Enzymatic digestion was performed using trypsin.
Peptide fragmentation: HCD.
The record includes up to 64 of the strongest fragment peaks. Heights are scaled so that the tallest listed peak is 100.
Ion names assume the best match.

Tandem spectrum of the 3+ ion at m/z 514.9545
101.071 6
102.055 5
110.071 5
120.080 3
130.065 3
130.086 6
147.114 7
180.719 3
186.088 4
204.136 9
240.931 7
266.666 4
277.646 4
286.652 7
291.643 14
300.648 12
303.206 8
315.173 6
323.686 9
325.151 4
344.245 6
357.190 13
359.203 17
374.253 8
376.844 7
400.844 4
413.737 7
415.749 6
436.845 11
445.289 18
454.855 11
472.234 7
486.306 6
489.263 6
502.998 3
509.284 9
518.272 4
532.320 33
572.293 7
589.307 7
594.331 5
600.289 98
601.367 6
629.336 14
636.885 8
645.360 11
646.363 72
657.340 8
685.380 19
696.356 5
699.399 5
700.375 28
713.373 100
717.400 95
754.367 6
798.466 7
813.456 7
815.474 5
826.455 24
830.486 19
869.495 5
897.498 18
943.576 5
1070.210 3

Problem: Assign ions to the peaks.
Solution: 147.114 y1 +K | 374.253 y3 +AR | 445.289 y4 +A | 532.320 y5 +S | 266.666 y5^2 | 646.363 y6 +N | 323.686 y6^2 | 717.400 y7 +A | 359.203 y7^2 | 830.486 y8 +L | 415.749 y8^2 | 943.576 y9 +L | 472.234 b3 +[+42.0106]-RWS | 600.289 b4 +Q | 300.648 b4^2 | 713.373 b5 +L | 357.190 b5^2 | 826.455 b6 +L | 413.737 b6^2 | 897.498 b7 +A | 130.086 y1-NH3 | 629.336 y6-NH3 | 315.173 y6-NH3^2 | 699.399 y7-H2O | 700.375 y7-NH3 | 813.456 y8-NH3 | 291.643 b4-H2O^2 | 696.356 b5-NH3 | 572.293 a4 | 685.380 a5 | 798.466 a6 | 869.495 a7 | 509.284 precursor-NH3^3 | 186.088 internal-AN | 101.071 Imm-Q

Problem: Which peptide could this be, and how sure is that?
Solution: [+42.0106]-RWSQLLANSAARK
Probability: 0.99

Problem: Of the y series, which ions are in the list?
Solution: y1, y3, y4, y5, y6, y7, y8 and y9.

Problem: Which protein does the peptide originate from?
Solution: Spectrin alpha chain, non-erythrocytic 1 (SPTAN1, Q13813), residues 2064 to 2076.